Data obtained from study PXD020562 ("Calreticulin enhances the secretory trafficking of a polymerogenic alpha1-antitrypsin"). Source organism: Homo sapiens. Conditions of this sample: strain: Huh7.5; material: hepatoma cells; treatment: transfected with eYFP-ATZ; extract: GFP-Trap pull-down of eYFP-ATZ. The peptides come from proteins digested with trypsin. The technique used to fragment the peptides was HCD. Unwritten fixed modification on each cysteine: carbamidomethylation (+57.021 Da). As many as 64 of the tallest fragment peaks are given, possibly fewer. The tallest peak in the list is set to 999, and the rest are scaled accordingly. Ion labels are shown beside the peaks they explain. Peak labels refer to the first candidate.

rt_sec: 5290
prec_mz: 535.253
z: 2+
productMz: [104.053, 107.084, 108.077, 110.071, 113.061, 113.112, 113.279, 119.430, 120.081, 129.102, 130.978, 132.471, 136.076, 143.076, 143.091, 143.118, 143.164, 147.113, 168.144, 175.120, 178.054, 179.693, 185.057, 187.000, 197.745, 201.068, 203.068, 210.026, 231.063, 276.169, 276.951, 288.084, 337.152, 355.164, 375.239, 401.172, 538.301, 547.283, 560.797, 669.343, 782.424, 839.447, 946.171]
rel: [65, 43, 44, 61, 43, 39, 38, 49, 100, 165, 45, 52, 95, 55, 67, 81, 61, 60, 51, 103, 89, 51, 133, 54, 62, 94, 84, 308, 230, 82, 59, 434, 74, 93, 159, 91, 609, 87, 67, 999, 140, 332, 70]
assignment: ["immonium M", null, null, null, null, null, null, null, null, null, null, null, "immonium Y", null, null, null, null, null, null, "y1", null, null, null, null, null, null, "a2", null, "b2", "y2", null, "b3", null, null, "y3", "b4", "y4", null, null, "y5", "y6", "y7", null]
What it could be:
- DDGLMYVTR - 99%
PTMs: none
Elemental formula: C45H72N12O16S
Calculated monoisotopic mass: 1068.4910 Da
Backbone bonds with an ion: 7 of 8
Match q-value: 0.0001
Precursor neutral mass: 1068.491 Da